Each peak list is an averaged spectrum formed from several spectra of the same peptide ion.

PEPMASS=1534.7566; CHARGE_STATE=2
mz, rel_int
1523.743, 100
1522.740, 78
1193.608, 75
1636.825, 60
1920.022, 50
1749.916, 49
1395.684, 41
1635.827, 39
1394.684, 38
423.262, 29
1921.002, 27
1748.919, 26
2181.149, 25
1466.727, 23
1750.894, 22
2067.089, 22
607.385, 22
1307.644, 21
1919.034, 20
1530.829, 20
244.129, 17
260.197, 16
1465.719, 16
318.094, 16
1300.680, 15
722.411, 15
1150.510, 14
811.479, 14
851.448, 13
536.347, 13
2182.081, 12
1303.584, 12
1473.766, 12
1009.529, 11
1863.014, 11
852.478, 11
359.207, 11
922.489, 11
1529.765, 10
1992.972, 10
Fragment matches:
m/z 260.20: y2 +LK
m/z 423.26: y3 +Y
m/z 536.35: y4 +L
m/z 607.39: y5 +A
m/z 722.41: y6 +D
m/z 851.45: y7 +E
m/z 922.49: y8 +A
m/z 1009.53: y9 +S
m/z 1193.61: y11 +PS
m/z 1307.64: y12 +N
m/z 1394.68: y13 +S
m/z 1465.72: y14 +A
m/z 1522.74: y15 +G
m/z 1635.83: y16 +L
m/z 1748.92: y17 +L
m/z 1919.03: y19 +GL
m/z 318.09: b3 +SDD
m/z 1150.51: b11
m/z 1303.58: b13-NH3
m/z 1529.77: b15-NH3
m/z 1395.68: y13 13C
m/z 1466.73: y14 13C
m/z 1523.74: y15 13C
m/z 1636.83: y16 13C
m/z 1749.92: y17 13C
m/z 1750.89: y17 13C2
Candidates:
1) SDDLNSGSLNFGLLLGASNPSSAEDALYLK | confident
Chemical formula: C133H210N34O49 | Calculated mass: 3067.4986 Da | Matched intensity: 75% | Bond coverage: 17 of 29

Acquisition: Organism: Escherichia coli. Fragmentation was carried out by HCD.